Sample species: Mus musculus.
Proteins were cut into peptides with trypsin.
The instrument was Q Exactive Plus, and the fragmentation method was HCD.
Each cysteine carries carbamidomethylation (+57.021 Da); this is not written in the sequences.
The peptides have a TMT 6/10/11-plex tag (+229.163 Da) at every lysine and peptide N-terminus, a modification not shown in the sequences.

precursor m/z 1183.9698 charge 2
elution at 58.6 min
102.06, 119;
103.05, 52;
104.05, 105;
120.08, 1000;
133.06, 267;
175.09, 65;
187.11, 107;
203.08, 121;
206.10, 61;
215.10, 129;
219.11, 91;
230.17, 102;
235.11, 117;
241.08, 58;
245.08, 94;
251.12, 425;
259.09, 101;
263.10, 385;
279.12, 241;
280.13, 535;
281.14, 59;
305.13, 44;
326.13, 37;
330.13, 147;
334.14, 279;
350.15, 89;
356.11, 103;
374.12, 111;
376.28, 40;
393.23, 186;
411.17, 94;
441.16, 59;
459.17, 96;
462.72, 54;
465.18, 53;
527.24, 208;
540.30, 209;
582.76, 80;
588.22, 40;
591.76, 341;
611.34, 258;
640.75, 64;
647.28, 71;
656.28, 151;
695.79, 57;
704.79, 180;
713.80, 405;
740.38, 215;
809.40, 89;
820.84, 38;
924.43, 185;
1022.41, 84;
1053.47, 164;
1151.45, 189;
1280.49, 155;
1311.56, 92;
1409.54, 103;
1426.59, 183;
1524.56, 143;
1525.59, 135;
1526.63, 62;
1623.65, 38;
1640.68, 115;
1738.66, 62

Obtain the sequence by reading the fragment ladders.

The uncharged mass of the precursor at m/z 1183.9698 (2+) is 2365.925 Da.

For the y series, read from the C-terminus and start from water plus a proton (19.018):
y1 133.06: +114.04 = N
y2 280.13: +147.07 = F
y3 411.17: +131.04 = M
From: last y ion; to: whole peptide (MH+); difference: 1955.76 = a gap of unknown composition

b ions in order from the N-terminus, measured from a proton (1.007):
b1 393.23: +392.22 = Y with the terminal +229.16
b2 540.30: +147.07 = F
b3 611.34: +71.04 = A
b4 740.38: +129.04 = E
b ion 1022.41: +282.03 = a gap of unknown composition
b ion 1151.45: +129.04 = E
b ion 1280.49: +129.04 = E
b ion 1409.54: +129.05 = E
b ion 1524.56: +115.02 = D
b ion 1738.66: +214.10 = a gap that fits D + V (order open)

Between the cleavages of b 1738.66 and y 411.17, by the precursor mass: 218.11 = a gap that fits A + F (order open)

Reading, N- to C-terminus: YFAE{282.03}EEED{214.10}{218.11}MFN (unresolved stretches are given as masses).

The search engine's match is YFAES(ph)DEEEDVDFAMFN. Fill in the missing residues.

S(ph)D accounts for the 282.03 gap (calc. 282.025).
VD accounts for the 214.10 gap (calc. 214.095).
FA accounts for the 218.11 gap (calc. 218.106).
Whole peptide: calculated 2365.918 Da, measured 2365.925.

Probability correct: 99%
Matched peaks: {"120.08": "F immonium", "280.13": "y(2)", "251.12": "int(MF-CO)", "263.10": "y(2)-NH3", "334.14": "int(DFA)", "133.06": "y(1)", "611.34": "b(3)", "279.12": "int(MF)", "740.38": "b(4)", "540.30": "b(2)", "1151.45": "b(7)", "393.23": "b(1)", "924.43": "b(6)-H3PO4", "1426.59": "b(10)-H3PO4", "1053.47": "b(7)-H3PO4", "1280.49": "b(8)", "330.13": "int(DVD)", "1524.56": "b(10)", "215.10": "int(DV)", "203.08": "int(AM)", "102.06": "E immonium", "1640.68": "b(12)-H3PO4", "374.12": "int(DEE)", "187.11": "int(DV-CO)", "104.05": "M immonium", "356.11": "int(DEE-H2O)", "1409.54": "b(9)", "230.17": "cleaved tag", "259.09": "int(EE)", "459.17": "int(EDVD)", "411.17": "y(3)", "245.08": "int(DE)", "1311.56": "b(9)-H3PO4", "219.11": "int(FA)", "809.40": "b(5)-H3PO4", "350.15": "int(FAM)", "1022.41": "b(6)", "175.09": "int(AM-CO)", "1738.66": "b(12)", "241.08": "int(EE-H2O)", "465.18": "y(4)-NH3"}